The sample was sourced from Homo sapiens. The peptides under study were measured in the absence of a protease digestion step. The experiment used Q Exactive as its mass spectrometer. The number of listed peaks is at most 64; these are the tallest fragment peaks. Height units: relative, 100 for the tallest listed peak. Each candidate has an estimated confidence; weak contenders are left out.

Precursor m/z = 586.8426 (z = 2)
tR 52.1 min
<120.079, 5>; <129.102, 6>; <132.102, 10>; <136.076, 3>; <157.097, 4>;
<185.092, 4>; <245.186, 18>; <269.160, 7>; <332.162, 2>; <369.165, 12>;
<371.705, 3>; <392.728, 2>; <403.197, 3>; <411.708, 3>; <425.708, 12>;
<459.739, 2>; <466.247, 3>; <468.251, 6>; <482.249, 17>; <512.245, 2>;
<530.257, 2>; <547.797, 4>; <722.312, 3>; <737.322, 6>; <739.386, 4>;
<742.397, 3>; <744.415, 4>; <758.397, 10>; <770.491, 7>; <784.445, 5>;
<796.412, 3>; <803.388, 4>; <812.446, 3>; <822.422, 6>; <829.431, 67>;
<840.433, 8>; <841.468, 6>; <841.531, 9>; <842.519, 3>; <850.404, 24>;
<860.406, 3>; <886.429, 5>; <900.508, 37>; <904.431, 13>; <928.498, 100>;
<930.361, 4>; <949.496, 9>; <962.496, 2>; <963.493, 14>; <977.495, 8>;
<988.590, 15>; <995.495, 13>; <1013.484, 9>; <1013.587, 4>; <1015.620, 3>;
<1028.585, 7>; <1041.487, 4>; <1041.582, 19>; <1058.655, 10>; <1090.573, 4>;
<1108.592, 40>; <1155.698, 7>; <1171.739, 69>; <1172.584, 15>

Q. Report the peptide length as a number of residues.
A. Its length is 12 residues.

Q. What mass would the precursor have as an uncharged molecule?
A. Taking the proton mass 1.00728 off the m/z and then multiplying by 2 gives 1171.671 Da.

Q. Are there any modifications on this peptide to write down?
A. No, nothing to report.

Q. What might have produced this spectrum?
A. SPFAGRAAAVLL [99%]

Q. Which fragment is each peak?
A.
  928.498 b10
  829.431 b9
  900.508 a10
  1041.582 b11
  245.186 y2
  988.590 y10
  758.397 b8
  132.102 y1
  841.531 y9
  770.491 y8
  120.079 immonium F
  157.097 a2
  185.092 b2
  1013.587 a11
  403.197 b4
  332.162 b3